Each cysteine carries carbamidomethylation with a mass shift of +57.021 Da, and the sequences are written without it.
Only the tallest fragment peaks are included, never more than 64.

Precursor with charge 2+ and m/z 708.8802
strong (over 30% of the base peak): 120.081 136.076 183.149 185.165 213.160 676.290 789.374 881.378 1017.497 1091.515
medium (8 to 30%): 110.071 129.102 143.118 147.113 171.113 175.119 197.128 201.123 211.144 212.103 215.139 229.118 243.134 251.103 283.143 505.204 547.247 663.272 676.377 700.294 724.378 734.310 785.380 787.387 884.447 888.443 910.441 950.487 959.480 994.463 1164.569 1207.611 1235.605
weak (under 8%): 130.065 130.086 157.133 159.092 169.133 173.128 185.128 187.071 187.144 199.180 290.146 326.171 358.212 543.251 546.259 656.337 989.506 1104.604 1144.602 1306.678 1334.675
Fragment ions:
| m/z | ion |
|---|---|
| 505.20 | y4 |
| 663.27 | y6 |
| 734.31 | y7 |
| 881.38 | y8 |
| 994.46 | y9 |
| 1091.52 | y10 |
| 546.26 | y10^2 |
| 213.16 | b2 |
| 185.17 | a2 |
| 183.15 | int. IP-CO |
| 187.07 | int. GE |
| 211.14 | int. IP |
| 358.21 | int. PIF |
| 110.07 | imm(H) |
| 120.08 | imm(F) |
| 136.08 | imm(Y) |
Best candidate: VLIPIFAGTHGEY
Est. probability: 99%
Formula: C68H101N15O18
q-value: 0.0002
Precursor neutral mass: 1415.746 Da

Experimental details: Digestion: trypsin. Instrument = Orbitrap Exploris 480; fragmentation = HCD.